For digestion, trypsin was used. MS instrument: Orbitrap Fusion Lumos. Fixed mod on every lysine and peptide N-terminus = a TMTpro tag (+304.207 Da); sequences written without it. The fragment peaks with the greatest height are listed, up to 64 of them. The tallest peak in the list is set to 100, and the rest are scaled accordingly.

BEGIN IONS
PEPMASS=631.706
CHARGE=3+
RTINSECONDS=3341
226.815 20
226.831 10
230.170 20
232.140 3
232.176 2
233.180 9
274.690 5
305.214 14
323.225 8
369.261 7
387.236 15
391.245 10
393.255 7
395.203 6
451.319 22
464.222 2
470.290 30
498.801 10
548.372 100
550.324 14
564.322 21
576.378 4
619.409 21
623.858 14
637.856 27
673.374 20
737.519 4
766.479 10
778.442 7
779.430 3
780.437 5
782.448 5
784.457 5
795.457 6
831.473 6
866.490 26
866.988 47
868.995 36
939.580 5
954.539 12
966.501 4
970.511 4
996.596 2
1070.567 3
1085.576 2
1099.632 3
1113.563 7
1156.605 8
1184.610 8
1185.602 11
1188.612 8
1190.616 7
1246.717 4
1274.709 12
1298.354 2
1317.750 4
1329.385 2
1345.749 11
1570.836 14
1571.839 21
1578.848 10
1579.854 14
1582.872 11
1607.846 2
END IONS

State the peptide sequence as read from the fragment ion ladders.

Precursor neutral mass is 1892.096 Da (m/z 631.706, charge state 3+).

y series, read from the C-terminus, starting from water plus a proton (19.018):
y1 451.319: +432.301 = K(+304.21)
y2 548.372: +97.053 = P
y3 619.409: +71.037 = A
y4 766.479: +147.070 = F
y6 954.539: +188.060 = a gap consistent with G + M, or S + T
y8 1156.605: +202.066 = a gap consistent with A + M, or C + V, or D + S
MH+ - last y ion: 736.50 = K(+304.21) with the terminal +304.21

Series: b; read from: N-terminus; start: a proton (1.007):
b1 737.519: +736.512 = K(+304.21) with the terminal +304.21
b3 939.580: +202.061 = a gap consistent with A + M, or C + V, or D + S
b4 996.596: +57.016 = G
b6 1274.709: +278.113 = a gap consistent with F + M
b7 1345.749: +71.040 = A
From the final b ion to the whole peptide (MH+ minus water): 529.34 = a gap consistent with K(+304.21) + P

Between the cleavages of b 996.596 and y 766.479, by the precursor mass: 131.04 = M

From these steps alone: K(202.061 Da)GMFAPK.

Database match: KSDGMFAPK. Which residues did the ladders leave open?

- SD: calculated 202.059, observed 202.061
The whole peptide comes to 1892.101 Da, against 1892.096 measured.

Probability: 99%
Marked peaks:
y2^2	274.690
cleaved tag	305.214
b1^2	369.261
y1	451.319
b3^2	470.290
b4^2	498.801
y2	548.372
b5^2	564.322
y3	619.409
b6^2	637.856
b7^2	673.374
b1	737.519
y4	766.479
b3	939.580
y6	954.539
b4	996.596
y8	1156.605
a6	1246.717
b6	1274.709
a7	1317.750
b7	1345.749